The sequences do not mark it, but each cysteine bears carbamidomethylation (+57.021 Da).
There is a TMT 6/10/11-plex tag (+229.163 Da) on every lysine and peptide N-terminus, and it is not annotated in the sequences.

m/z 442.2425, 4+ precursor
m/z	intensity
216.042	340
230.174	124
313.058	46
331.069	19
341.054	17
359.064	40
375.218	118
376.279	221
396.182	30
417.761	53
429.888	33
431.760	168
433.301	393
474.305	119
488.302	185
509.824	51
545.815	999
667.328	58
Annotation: y1 +K at 376.279 | y2 +G at 433.301 | y4 2+ +DY(+79.97) at 396.182 | b4 2+ at 375.218 | b5 2+ +L at 431.760 | b6 2+ +I at 488.302 | b7 2+ +D at 545.815 | b8 2+ +Y(+79.97) at 667.328 | int DY(+79.97)-CO at 331.069 | int DY(+79.97) at 359.064 | imm Y(ph) at 216.042
Sequence: HRPELIDY(+79.97)GK
Certainty: 0.99
Molecular formula: C71[13C]8H127N18[15N]2O23P
Theoretical neutral mass: 1764.9330 Da
Cleavages seen: 6 of 9
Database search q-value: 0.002
Protein match: Alpha-actinin-1 (ACTN1, P12814)
Residues: 186-195
Neutral mass: 1764.941 Da
Order not fixed by the main ion series: H1-E4

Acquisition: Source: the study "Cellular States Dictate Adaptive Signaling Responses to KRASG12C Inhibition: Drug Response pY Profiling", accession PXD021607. Taxon: Homo sapiens. The study asks how KRAS G12C mutant lung cancer cell lines adapt their signaling after short-term treatment with the covalent KRAS G12C inhibitor ARS-1620. Phosphotyrosine peptides from untreated and treated cell lines were enriched, TMT-multiplexed and profiled to compare signaling between epithelial and mesenchymal subtypes. Digestion protease: trypsin. These spectra were measured on Q Exactive.